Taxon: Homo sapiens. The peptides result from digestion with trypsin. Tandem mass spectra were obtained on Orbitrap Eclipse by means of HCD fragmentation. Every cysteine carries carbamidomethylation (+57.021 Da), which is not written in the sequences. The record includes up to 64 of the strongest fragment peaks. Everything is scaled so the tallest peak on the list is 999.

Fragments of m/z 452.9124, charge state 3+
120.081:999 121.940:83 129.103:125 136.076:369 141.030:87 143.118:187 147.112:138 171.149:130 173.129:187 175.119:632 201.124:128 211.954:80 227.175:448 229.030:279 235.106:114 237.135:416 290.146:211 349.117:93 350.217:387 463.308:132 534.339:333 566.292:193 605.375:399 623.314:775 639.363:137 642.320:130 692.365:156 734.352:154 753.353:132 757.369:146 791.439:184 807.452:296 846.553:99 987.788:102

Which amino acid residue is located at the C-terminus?
Arginine, written R.

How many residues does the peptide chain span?
Residues: 12.

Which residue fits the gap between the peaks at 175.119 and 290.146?
Gap of 115.027 observed, consistent with residue mass 115.027 for aspartate (D).

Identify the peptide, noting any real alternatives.
VHLLAAEGLYDR
Assignment confidence: near certain, 99%
Next best: none

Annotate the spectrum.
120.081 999 ?
121.940 83 ?
129.103 125 ?
136.076 369 Imm-Y
141.030 87 ?
143.118 187 ?
147.112 138 ?
171.149 130 ?
173.129 187 ?
175.119 632 y1
201.124 128 ?
211.954 80 ?
227.175 448 int(LL)
229.030 279 ?
235.106 114 ?
237.135 416 b2
290.146 211 y2
349.117 93 ?
350.217 387 b3
463.308 132 ?
534.339 333 b5
566.292 193 y4
605.375 399 b6
623.314 775 y5
639.363 137 ?
642.320 130 ?
692.365 156 ?
734.352 154 y6-H2O
753.353 132 ?
757.369 146 ?
791.439 184 b8
807.452 296 ?
846.553 99 ?
987.788 102 ?

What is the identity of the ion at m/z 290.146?
The signal at m/z 290.146 is annotated y2: the last 2 residues (DR), charge 1+.

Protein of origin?
C2 calcium-dependent domain-containing protein 4C (C2CD4C, Q8TF44), residues 324 to 335.